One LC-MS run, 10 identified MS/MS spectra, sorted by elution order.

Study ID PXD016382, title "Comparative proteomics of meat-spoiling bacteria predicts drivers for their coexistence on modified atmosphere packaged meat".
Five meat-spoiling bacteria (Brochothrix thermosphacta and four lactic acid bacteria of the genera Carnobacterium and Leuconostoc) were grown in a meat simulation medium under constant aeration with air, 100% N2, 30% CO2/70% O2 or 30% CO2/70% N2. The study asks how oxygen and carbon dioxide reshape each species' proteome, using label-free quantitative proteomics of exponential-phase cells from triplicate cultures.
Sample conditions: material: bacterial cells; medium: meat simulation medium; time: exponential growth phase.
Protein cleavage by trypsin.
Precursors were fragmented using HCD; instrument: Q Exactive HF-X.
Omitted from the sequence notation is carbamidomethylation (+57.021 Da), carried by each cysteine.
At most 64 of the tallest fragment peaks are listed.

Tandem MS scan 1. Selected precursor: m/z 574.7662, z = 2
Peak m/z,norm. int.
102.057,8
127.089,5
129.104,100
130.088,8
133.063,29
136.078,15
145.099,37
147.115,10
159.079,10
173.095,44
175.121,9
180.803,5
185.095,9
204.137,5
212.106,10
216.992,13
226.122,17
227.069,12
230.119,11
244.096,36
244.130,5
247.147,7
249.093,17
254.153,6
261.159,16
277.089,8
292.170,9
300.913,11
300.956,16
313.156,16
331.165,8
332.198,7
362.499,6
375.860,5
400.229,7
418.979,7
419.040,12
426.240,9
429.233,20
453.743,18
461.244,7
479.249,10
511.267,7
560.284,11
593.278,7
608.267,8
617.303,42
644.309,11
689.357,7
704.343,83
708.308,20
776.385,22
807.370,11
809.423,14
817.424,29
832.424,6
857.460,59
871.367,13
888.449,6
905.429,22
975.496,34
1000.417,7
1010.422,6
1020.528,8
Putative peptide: DQESIDEANK [90%]
Mods: none
Formula: C45H73N13O22
Bond coverage: 7 of 9
Taxon: Brochothrix thermosphacta
Residues the ladder does not order: D1-Q2, I5-D6
Peaks accounted for: 102.06 (immonium E) | 129.10 (y1-H2O) | 130.09 (y1-NH3) | 147.12 (y1) | 227.07 (b2-NH3) | 244.10 (b2) | 244.13 (y2-NH3) | 261.16 (y2) | 332.20 (y3) | 461.24 (y4) | 689.36 (y6) | 776.39 (y7) | 905.43 (y8)
Likely co-fragmented peptide: TAGTLSGGEAQR, 2+, precursor 574.30. Ions: 173.10 (b2) | 175.12 (y1) | 230.12 (b3) | 331.17 (b4) | 560.28 (y5) | 704.34 (y7) | 817.42 (y8) | 975.50 (y10)

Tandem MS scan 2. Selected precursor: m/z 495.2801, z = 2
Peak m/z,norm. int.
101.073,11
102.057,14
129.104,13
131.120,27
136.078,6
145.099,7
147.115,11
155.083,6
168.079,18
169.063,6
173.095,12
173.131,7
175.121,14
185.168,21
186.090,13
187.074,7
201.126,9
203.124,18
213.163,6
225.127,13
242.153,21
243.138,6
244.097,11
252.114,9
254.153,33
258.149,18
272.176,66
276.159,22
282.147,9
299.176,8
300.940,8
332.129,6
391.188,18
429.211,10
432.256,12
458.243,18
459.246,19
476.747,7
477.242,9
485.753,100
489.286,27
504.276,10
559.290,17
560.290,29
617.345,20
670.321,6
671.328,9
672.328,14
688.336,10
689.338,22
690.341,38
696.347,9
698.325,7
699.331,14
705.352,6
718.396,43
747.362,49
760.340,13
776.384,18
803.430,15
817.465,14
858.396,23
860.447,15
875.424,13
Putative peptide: ATVTQGGISR [99%]
Mods: none
Formula: C40H72N14O15
Bond coverage: 5 of 9
Taxon: Brochothrix thermosphacta
Residues the ladder does not order: A1-T2, G6-S9
Peaks accounted for: 101.07 (immonium Q) | 145.10 (a2) | 155.08 (b2-H2O) | 173.10 (b2) | 175.12 (y1) | 254.15 (b3-H2O) | 489.29 (y5) | 617.35 (y6) | 718.40 (y7) | 817.47 (y8)
Likely co-fragmented peptide: QGIETGEPR, 2+, precursor 493.76. Ions: 186.09 (b2) | 272.18 (y2) | 299.18 (b3) | 458.24 (y4) | 559.29 (y5) | 688.34 (y6)

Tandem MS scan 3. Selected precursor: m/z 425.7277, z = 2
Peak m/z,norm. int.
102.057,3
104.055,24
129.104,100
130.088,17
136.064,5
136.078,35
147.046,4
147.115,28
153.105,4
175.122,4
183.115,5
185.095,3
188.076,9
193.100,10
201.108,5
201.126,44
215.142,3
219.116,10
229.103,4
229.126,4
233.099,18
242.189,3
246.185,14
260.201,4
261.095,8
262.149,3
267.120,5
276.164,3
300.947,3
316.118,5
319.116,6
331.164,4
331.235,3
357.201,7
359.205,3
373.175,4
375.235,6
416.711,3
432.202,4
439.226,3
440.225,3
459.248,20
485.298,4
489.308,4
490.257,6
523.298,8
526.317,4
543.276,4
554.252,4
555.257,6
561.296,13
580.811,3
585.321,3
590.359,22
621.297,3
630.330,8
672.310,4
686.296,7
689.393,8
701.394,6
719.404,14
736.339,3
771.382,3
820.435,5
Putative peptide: METSAALK [99%]
Mods: none
Formula: C35H63N9O13S
Bond coverage: 6 of 7
Residues the ladder does not order: S4-A5
Peaks accounted for: 102.06 (immonium E) | 104.06 (immonium M) | 129.10 (y1-H2O) | 130.09 (y1-NH3) | 147.12 (y1) | 233.10 (a2) | 242.19 (y2-H2O) | 260.20 (y2) | 261.10 (b2) | 331.16 (int. TSAA) | 331.24 (y3) | 489.31 (y5) | 590.36 (y6) | 701.39 (y7-H2O) | 719.40 (y7)

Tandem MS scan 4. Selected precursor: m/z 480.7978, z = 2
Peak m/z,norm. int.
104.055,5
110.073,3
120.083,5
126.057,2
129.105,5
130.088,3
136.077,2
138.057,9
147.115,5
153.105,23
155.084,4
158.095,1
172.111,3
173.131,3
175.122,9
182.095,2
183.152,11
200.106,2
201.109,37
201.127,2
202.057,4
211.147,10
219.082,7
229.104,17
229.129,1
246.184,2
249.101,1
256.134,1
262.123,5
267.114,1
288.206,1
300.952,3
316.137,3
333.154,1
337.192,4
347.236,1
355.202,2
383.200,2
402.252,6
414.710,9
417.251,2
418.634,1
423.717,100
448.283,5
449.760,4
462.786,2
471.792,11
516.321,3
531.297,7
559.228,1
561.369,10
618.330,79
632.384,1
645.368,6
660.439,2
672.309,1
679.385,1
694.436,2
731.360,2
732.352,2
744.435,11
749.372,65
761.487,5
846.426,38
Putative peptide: QATVLTTVK [90%]
Mods: none
Formula: C42H77N11O14
Bond coverage: 7 of 8
Residues the ladder does not order: Q1-A2
Peaks accounted for: 129.11 (y1-H2O) | 130.09 (y1-NH3) | 147.12 (y1) | 172.11 (a2) | 182.10 (b2-H2O) | 200.11 (b2) | 246.18 (y2) | 347.24 (y3) | 383.20 (b4-NH3) | 448.28 (y4) | 471.79 (p-H2O++) | 561.37 (y5) | 660.44 (y6) | 761.49 (y7)
Likely co-fragmented peptide: IPMSENIR, 2+, precursor 480.26. Ions: 175.12 (y1) | 211.15 (b2) | 288.21 (y2) | 402.25 (y3) | 531.30 (y4) | 618.33 (y5) | 672.31 (b6) | 749.37 (y6) | 846.43 (y7)

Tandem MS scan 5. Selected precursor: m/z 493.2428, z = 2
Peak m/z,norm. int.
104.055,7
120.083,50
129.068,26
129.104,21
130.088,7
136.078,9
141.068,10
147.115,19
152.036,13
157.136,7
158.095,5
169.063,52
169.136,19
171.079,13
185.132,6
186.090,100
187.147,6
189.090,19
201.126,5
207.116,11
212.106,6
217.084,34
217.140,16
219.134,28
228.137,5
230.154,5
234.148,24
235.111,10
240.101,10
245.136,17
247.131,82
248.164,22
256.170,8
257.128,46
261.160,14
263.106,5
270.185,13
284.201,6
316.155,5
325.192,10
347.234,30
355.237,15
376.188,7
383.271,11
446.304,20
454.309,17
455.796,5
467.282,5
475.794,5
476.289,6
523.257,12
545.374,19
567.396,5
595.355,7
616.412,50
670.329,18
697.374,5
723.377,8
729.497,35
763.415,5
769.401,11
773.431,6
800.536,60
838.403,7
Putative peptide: TDVFFDNK [99%]
Mods: none
Formula: C45H64N10O15
Bond coverage: 6 of 7
Residues the ladder does not order: T1-D2
Peaks accounted for: 120.08 (immonium F) | 129.10 (y1-H2O) | 130.09 (y1-NH3) | 147.12 (y1) | 189.09 (a2) | 217.08 (b2) | 261.16 (y2) | 316.16 (b3) | 376.19 (y3) | 523.26 (y4) | 670.33 (y5) | 769.40 (y6)
Likely co-fragmented peptide: GQALAVVISK, 2+, precursor 493.31. Ions: 186.09 (b2) | 234.15 (y2) | 257.13 (b3) | 347.23 (y3) | 446.30 (y4) | 545.37 (y5) | 616.41 (y6) | 729.50 (y7) | 800.54 (y8)

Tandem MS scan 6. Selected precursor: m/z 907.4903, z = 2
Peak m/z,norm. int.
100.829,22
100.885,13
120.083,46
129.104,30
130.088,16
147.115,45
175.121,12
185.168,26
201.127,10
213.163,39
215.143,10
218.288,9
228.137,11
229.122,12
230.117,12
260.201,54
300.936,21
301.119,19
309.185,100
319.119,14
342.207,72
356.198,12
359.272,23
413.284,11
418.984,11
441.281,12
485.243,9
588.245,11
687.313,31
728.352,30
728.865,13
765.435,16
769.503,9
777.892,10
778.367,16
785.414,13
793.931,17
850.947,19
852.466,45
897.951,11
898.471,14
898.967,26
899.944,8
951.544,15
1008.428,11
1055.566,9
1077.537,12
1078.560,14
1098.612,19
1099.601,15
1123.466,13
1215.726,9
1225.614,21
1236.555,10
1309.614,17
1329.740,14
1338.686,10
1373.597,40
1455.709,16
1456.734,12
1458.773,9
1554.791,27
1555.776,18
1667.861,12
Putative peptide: INQEDAMSRPIAEVLK [90%]
Mods: none
Formula: C77H132N22O26S
Bond coverage: 7 of 15
Taxon: Brochothrix thermosphacta
Residues the ladder does not order: D5-E13
Peaks accounted for: 129.10 (y1-H2O) | 130.09 (y1-NH3) | 147.12 (y1) | 228.14 (b2) | 260.20 (y2) | 342.21 (int. EVL) | 356.20 (b3) | 359.27 (y3) | 485.24 (b4) | 728.35 (b13++) | 777.89 (b14++) | 785.41 (y14-NH3++) | 793.93 (y14++) | 850.95 (y15++) | 898.97 (p-NH3++) | 1329.74 (y12) | 1455.71 (b13) | 1458.77 (y13) | 1554.79 (b14) | 1667.86 (b15)

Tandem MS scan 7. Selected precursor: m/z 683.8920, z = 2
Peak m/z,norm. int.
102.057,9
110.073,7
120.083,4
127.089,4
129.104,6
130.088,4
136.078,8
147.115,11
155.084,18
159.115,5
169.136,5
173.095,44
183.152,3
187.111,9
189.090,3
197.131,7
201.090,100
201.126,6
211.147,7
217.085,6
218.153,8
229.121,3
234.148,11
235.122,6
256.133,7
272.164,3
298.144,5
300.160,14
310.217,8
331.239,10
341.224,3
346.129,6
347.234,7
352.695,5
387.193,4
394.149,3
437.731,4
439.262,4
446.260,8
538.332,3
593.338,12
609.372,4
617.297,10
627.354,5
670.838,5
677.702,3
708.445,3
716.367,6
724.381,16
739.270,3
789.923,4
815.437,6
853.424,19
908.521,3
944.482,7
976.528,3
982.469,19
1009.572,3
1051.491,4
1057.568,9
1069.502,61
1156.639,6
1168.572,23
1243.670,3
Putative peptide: IPVLEVVPEESR [90%]
Mods: none
Formula: C61H103N15O20
Bond coverage: 7 of 11
Taxon: Brochothrix thermosphacta
Residues the ladder does not order: P8-R12
Peaks accounted for: 102.06 (immonium E) | 183.15 (a2) | 211.15 (b2) | 310.22 (b3) | 617.30 (y5) | 627.35 (y11++) | 716.37 (y6) | 815.44 (y7) | 944.48 (y8) | 1057.57 (y9) | 1156.64 (y10)
Likely co-fragmented peptide: AEVSEEMFDLAK, 2+, precursor 684.83. Ions: 147.12 (y1) | 201.09 (b2) | 218.15 (y2) | 300.16 (b3) | 331.24 (y3) | 387.19 (b4) | 593.34 (y5) | 724.38 (y6) | 853.42 (y7) | 982.47 (y8) | 1069.50 (y9) | 1168.57 (y10)

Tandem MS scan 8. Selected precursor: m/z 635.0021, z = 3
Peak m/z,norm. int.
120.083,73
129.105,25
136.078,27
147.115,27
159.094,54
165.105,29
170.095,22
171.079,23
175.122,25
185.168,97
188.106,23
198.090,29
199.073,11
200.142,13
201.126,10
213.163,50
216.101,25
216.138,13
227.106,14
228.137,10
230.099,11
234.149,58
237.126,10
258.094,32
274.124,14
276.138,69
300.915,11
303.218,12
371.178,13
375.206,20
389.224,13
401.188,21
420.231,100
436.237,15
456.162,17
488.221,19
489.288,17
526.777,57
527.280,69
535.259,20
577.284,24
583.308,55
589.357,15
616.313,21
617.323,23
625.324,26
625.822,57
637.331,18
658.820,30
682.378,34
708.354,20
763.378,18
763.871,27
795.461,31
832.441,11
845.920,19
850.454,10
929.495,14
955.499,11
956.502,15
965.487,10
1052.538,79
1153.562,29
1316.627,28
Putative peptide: VIFQVYTSDDVFGEKR [99%]
Mods: none
Formula: C87H131N21O27
Bond coverage: 9 of 15
Residues the ladder does not order: V1-I2, F3-Q4, T7-S8, D10-F12, G13-E14
Peaks accounted for: 120.08 (immonium F) | 136.08 (immonium Y) | 175.12 (y1) | 185.17 (a2) | 213.16 (b2) | 303.22 (y2) | 375.21 (int. FQV) | 389.22 (int. IFQ) | 489.29 (y4) | 577.28 (y10++) | 658.82 (y11++) | 708.35 (y12++) | 763.38 (y13-H2O++) | 763.87 (y13-NH3++) | 832.44 (y7-H2O) | 845.92 (y14++) | 850.45 (y7) | 965.49 (y8) | 1153.56 (y10) | 1316.63 (y11)
Likely co-fragmented peptide: QSPCLVFFNR, 2+, precursor 634.33. Ions: 216.10 (b2) | 436.24 (y3) | 583.31 (y4) | 682.38 (y5) | 795.46 (y6) | 955.50 (y7)

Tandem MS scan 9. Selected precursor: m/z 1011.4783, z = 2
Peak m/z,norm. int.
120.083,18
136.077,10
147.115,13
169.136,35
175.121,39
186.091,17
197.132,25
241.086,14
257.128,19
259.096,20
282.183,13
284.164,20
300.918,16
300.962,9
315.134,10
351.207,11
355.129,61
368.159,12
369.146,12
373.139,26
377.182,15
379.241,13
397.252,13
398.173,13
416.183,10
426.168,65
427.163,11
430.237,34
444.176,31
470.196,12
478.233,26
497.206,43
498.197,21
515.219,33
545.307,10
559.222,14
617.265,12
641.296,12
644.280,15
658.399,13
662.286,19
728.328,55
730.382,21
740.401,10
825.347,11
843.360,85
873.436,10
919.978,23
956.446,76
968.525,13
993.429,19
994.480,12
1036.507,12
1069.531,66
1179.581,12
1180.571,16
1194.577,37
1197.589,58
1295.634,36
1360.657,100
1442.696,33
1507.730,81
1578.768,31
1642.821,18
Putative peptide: EENAAFYQLIDSYTSDR [99%]
Mods: none
Formula: C88H128N22O33
Bond coverage: 14 of 16
Taxon: Brochothrix thermosphacta
Residues the ladder does not order: S15-D16
Peaks accounted for: 120.08 (immonium F) | 136.08 (immonium Y) | 175.12 (y1) | 186.09 (int. NA) | 241.09 (b2-H2O) | 257.13 (int. NAA) | 259.10 (b2) | 315.13 (int. ENA) | 355.13 (b3-H2O) | 373.14 (b3) | 377.18 (y3) | 416.18 (a4) | 426.17 (b4-H2O) | 444.18 (b4) | 478.23 (y4) | 497.21 (b5-H2O) | 498.20 (b5-NH3) | 515.22 (b5) | 641.30 (y5) | 644.28 (b6-H2O) | 662.29 (b6) | 728.33 (y6) | 825.35 (b7) | 843.36 (y7) | 956.45 (y8) | 1069.53 (y9) | 1179.58 (b10) | 1180.57 (y10-NH3) | 1197.59 (y10) | 1360.66 (y11) | 1507.73 (y12) | 1578.77 (y13)
Likely co-fragmented peptide: IAPVSLFTGTYDITNPDAK, 2+, precursor 1012.04. Ions: 147.12 (y1) | 282.18 (b3) | 430.24 (y4) | 1036.51 (y9) | 1194.58 (y11) | 1295.63 (y12) | 1442.70 (y13) | 1642.82 (y15)

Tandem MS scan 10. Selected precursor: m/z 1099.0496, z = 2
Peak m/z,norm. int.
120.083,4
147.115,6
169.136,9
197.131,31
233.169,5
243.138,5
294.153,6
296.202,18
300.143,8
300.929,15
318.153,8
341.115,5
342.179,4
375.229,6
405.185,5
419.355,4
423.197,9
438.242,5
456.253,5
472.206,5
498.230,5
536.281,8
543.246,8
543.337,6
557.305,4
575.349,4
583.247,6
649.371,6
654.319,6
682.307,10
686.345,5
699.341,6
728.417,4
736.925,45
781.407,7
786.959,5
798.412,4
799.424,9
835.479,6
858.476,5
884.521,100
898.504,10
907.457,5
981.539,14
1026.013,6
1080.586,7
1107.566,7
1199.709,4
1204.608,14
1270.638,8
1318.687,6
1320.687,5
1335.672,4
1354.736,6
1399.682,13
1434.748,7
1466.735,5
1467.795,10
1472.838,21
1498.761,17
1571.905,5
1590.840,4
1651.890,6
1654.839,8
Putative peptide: LEDNAGVVEYSLEELIEM[Oxidation]K [99%]
Mods: oxidation on M18
Formula: C95H153N21O36S
Bond coverage: 14 of 18
Taxon: Brochothrix thermosphacta
Residues the ladder does not order: L1-E2, D3-N4, S11-L12
Peaks accounted for: 147.12 (y1) | 243.14 (b2) | 294.15 (y2) | 405.19 (y3-H2O) | 423.20 (y3) | 472.21 (b4) | 536.28 (y4) | 543.25 (b5) | 583.25 (b6-NH3) | 649.37 (y5) | 682.31 (b7-NH3) | 699.34 (b7) | 798.41 (b8) | 799.42 (y13++) | 907.46 (y7) | 1107.57 (y9) | 1270.64 (y10) | 1399.68 (y11) | 1434.75 (y12-CH4SO) | 1498.76 (y12) | 1590.84 (y14-CH4SO) | 1654.84 (y14)